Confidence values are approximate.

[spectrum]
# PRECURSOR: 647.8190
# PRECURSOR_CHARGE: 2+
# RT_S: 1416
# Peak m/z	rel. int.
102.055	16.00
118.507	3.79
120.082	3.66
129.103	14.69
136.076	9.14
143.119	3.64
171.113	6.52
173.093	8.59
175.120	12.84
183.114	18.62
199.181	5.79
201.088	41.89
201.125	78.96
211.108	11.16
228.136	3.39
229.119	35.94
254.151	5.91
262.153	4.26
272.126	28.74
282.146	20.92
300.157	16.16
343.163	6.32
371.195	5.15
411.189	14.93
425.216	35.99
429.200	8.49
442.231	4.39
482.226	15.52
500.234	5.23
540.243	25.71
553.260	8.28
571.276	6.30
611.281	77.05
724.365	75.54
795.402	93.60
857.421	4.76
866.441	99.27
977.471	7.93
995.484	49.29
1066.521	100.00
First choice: EVAEAALADYSR
How sure: very high, 99%
Mods: none; Theoretical neutral mass: 1293.6201 Da; Precursor error: +2.6 ppm; Matched intensity: 93%; Bond coverage: 10 of 11; Measured neutral mass: 1293.623 Da; Order not shown by the fragments: E1-V2
Fragment assignments:
- 102.06: a1
- 136.08: imm(Y)
- 143.12: int(VA-CO)
- 171.11: int(VA)
- 173.09: int(AE-CO)
- 175.12: y1
- 201.09: int(AE)
- 201.13: a2
- 211.11: b2-H2O
- 229.12: b2
- 262.15: y2
- 272.13: int(AEA)
- 282.15: b3-H2O
- 300.16: b3
- 343.16: int(AEAA)
- 371.20: int(VAEA)
- 411.19: b4-H2O
- 425.22: y3
- 429.20: b4
- 482.23: b5-H2O
- 500.23: b5
- 540.24: y4
- 553.26: b6-H2O
- 571.28: b6
- 611.28: y5
- 724.37: y6
- 795.40: y7
- 866.44: y8
- 977.47: y9-H2O
- 995.48: y9
- 1066.52: y10

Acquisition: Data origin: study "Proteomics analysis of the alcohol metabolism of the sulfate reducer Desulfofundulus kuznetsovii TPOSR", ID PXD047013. The sample under study is from Desulfofundulus sp. TPOSR. Peptides were generated by digestion with trypsin. Recorded with HCD fragmentation (instrument: Orbitrap Exploris 480).